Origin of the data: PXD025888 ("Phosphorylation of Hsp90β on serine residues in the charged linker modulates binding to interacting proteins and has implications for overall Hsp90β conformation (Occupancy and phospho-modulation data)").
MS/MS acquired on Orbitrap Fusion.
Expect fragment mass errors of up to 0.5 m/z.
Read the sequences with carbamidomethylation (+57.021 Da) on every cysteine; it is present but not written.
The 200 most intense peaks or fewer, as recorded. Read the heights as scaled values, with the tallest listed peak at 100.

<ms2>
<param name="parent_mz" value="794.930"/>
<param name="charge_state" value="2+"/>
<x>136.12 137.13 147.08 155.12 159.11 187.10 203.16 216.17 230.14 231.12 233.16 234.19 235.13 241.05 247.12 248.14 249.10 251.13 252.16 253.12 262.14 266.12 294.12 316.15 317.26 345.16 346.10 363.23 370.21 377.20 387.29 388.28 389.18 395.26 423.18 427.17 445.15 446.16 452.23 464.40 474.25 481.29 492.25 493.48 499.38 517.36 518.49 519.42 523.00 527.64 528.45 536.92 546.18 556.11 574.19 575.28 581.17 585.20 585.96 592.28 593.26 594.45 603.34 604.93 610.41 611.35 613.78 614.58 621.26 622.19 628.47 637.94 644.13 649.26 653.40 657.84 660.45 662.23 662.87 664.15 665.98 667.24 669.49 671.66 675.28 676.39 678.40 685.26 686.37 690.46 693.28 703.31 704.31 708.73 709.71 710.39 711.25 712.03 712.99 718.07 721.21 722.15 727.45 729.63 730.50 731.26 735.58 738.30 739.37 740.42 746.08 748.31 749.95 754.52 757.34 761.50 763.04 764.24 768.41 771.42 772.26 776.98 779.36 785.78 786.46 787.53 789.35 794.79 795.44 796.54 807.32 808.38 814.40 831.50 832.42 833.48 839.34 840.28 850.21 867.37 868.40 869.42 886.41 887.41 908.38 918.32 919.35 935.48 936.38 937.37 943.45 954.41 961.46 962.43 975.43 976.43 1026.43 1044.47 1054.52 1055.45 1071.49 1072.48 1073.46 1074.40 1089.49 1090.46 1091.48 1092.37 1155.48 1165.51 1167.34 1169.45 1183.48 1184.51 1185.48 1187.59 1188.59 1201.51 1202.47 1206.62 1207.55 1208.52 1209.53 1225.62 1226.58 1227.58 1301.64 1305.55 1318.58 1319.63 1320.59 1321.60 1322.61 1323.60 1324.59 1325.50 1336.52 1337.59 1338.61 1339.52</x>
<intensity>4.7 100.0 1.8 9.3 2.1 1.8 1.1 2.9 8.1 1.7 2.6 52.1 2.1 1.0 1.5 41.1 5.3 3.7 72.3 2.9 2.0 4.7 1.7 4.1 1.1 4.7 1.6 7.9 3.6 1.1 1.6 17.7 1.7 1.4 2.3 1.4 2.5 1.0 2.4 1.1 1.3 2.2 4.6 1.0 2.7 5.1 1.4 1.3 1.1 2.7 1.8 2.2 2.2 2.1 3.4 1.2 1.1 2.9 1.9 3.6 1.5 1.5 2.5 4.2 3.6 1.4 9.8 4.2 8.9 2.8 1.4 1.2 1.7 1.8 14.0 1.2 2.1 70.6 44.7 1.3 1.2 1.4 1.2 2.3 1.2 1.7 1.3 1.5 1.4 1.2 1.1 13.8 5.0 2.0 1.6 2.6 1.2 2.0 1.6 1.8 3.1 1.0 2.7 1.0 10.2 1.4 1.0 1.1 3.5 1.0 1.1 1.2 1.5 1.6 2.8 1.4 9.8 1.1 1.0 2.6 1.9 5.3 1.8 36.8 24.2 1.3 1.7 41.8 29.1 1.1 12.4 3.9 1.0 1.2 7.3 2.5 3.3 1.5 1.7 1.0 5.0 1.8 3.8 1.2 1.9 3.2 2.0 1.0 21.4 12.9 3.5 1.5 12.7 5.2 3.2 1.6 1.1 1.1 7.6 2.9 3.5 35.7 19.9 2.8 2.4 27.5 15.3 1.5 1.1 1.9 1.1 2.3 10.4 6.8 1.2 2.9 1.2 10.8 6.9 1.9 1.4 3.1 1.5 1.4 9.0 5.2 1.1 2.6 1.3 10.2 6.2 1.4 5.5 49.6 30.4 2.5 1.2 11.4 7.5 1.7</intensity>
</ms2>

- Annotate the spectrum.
  137.13 y1-H2O
155.12 y1
159.11 immonium W
234.19 y2-H2O
248.14 b2-H2O
252.16 y2
266.12 b2
345.16 b3-H2O
363.23 b3
370.21 y3-H2O
388.28 y3
389.18 y3 isotope
517.36 y4
518.49 y4 isotope
613.78 y9 2+
653.40 y10-H2O 2+
662.23 y10 2+
703.31 y5
704.31 y5 isotope
730.50 y11 2+
739.37 b6-H2O
740.42 b6-H2O isotope
757.34 b6
785.78 prec-H2O 2+
832.42 y6
833.48 y6 isotope
868.40 b7-H2O
886.41 b7
887.41 b7 isotope
943.45 y7-H2O
961.46 y7
962.43 y7 isotope
1054.52 b8-H2O
1072.48 b8
1090.46 y8
1091.48 y8 isotope
1183.48 b9-H2O
1201.51 b9
1202.47 b9 isotope
1208.52 y9-H2O
1226.58 y9
1227.58 y9 isotope
1305.55 y10-H2O
1319.63 b10-H2O
1323.60 y10
1324.59 y10 isotope
1337.59 b10
1338.61 b10 isotope

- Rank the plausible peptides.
  EK(+8)PK(+8)EEEWEK(+8)PK(+8) (99%)

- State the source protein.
  Serrate RNA effector molecule homolog (SRRT, Q9BXP5), residues 394 to 405.

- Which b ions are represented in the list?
  b2, b3, b6, b7, b8, b9 and b10.

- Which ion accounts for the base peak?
  The peak at m/z 137.13 is assigned to y1-H2O, which represents the last residue (K), charge 1+ after loss of water.

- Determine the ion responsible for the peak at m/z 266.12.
  The annotation at m/z 266.12 is b2, which stands for the first 2 residues (EK), charge 1+.